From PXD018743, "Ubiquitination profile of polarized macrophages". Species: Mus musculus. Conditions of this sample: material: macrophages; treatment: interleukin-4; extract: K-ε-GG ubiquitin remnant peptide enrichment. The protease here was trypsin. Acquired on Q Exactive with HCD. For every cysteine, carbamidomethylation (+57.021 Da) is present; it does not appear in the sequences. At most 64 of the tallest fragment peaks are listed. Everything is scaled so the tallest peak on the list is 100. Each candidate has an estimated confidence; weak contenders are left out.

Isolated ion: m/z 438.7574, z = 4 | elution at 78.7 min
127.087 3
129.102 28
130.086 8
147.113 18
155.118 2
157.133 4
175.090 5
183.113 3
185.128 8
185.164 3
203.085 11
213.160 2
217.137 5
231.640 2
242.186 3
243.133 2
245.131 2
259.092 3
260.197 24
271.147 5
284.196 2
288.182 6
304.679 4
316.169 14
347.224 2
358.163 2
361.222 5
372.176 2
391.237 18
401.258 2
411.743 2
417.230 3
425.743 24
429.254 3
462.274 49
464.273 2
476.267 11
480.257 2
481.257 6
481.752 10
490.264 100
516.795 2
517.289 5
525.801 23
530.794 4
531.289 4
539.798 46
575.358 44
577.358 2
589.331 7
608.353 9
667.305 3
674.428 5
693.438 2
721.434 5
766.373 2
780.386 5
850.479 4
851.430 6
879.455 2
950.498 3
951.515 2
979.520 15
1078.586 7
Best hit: KALTGHLEEVVLAMLK, 99%
Mods: none
Theoretical neutral mass: 1751.0015 Da
Precursor error: -0.6 ppm
Bond coverage: 10 of 15
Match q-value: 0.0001
Organism: Mus musculus
Order taken from the database: K1-H6
Matched peaks:
127.087 3 unknown
129.102 28 y1-H2O
130.086 8 y1-NH3
147.113 18 y1
155.118 2 unknown
157.133 4 AL-CO internal
175.090 5 AM-CO internal
183.113 3 b2-NH3
185.128 8 AL internal
185.164 3 VL-CO internal
203.085 11 AM internal
213.160 2 VL internal
217.137 5 ML-CO internal
231.640 2 y4++
242.186 3 y2-H2O
243.133 2 LE internal
245.131 2 ML internal
259.092 3 EE internal
260.197 24 y2
271.147 5 unknown
284.196 2 VLA internal
288.182 6 y5++
304.679 4 b6++
316.169 14 LAM internal
347.224 2 unknown
358.163 2 EEV internal
361.222 5 b7++
372.176 2 LEE internal
391.237 18 y3
401.258 2 unknown
411.743 2 unknown
417.230 3 b8-NH3++
425.743 24 b8++
429.254 3 LAML internal
462.274 49 y4
464.273 2 unknown
476.267 11 unknown
480.257 2 unknown
481.257 6 b9-H2O++
481.752 10 b9-NH3++
490.264 100 b9++
516.795 2 unknown
517.289 5 unknown
525.801 23 unknown
530.794 4 b10-H2O++
531.289 4 b10-NH3++
539.798 46 b10++
575.358 44 y5
577.358 2 unknown
589.331 7 b11++
608.353 9 b6
667.305 3 unknown
674.428 5 y6
693.438 2 a7
721.434 5 b7
766.373 2 unknown
780.386 5 unknown
850.479 4 b8
851.430 6 unknown
879.455 2 unknown
950.498 3 unknown
951.515 2 unknown
979.520 15 b9
1078.586 7 b10